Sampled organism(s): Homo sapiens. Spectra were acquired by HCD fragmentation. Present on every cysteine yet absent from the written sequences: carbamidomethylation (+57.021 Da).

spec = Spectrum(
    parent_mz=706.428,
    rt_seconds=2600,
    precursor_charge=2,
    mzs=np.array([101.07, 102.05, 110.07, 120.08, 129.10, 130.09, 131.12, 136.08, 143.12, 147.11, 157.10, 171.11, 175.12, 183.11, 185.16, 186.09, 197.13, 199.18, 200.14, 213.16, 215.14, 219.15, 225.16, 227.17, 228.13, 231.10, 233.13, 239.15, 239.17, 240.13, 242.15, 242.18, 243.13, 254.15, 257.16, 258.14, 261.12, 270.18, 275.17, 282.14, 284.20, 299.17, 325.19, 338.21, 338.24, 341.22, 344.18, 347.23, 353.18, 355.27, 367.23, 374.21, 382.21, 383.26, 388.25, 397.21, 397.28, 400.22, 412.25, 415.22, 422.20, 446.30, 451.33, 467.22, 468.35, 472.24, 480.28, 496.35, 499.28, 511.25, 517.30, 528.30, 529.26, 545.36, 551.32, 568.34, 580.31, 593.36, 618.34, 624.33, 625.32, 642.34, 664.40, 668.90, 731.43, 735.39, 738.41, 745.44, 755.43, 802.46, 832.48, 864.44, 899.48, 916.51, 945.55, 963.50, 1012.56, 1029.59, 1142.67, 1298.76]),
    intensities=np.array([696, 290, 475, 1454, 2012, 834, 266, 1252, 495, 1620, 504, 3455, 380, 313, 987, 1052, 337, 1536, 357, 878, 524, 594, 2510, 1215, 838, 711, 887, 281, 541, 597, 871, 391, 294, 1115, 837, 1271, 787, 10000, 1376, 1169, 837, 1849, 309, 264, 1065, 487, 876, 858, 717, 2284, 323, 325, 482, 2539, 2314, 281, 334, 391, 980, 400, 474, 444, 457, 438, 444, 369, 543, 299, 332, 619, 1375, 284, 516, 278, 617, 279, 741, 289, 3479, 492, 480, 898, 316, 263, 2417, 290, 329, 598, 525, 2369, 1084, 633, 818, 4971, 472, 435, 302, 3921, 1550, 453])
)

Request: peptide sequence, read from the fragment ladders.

Precursor at m/z 706.428 and 2+, hence neutral mass 1410.841 Da.

Here is the y series, read from the C-terminus and starting from water plus a proton (19.018):
y1 147.11: +128.09 = K
y2 275.17: +128.06 = Q
y3 388.25: +113.08 = L/I
y4 517.30: +129.05 = E
y5 618.34: +101.04 = T
y6 731.43: +113.09 = L/I
y7 802.46: +71.03 = A
y8 916.51: +114.05 = N
y9 1029.59: +113.08 = L/I
y10 1142.67: +113.08 = L/I
y ion 1298.76: +156.09 = a gap that could be R, or G + V
From: last y ion; to: whole peptide (MH+); difference: 113.09 = L/I

In the b series, reading runs from the N-terminus and begins at a proton (1.007):
b2 171.11: +170.10 = a gap that could be A + V, or G + L/I
b3 270.18: +99.07 = V
b4 383.26: +113.08 = L/I
b5 496.35: +113.09 = L/I

The complement of y 1298.76 lies 57.01 from b 171.11: G

Assigned peptide IGVLLNAITELQK, theoretical mass 1410.845 Da. The ladders do not distinguish L from I.

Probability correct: 99%
Matched peaks: 147.11 y1 +K, 275.17 y2 +Q, 388.25 y3 +L, 517.30 y4 +E, 618.34 y5 +T, 731.43 y6 +I, 802.46 y7 +A, 916.51 y8 +N, 1029.59 y9 +L, 1142.67 y10 +L, 1298.76 y12 +GV, 171.11 b2 +IG, 270.18 b3 +V, 383.26 b4 +L, 496.35 b5 +L, 129.10 y1-H2O, 130.09 y1-NH3, 257.16 y2-H2O, 258.14 y2-NH3, 499.28 y4-H2O, 899.48 y8-NH3, 1012.56 y9-NH3, 593.36 b6-NH3, 664.40 b7-NH3, 143.12 a2, 242.18 a3, 355.27 a4, 468.35 a5, 157.10 int(GV), 185.16 int(VL-CO), 186.09 int(NA), 197.13 int(IT-H2O), 199.18 int(LL-CO), 200.14 int(LN-CO), 213.16 int(VL), 215.14 int(IT), 227.17 int(LL), 228.13 int(LN), 231.10 int(TE), 242.15 int(LQ), 243.13 int(EL), 299.17 int(LNA), 341.22 int(LLN), 344.18 int(ITE), 400.22 int(NAIT), 412.25 int(LLNA), 415.22 int(AITE), 472.24 int(TELQ), 101.07 immonium Q, 102.05 immonium E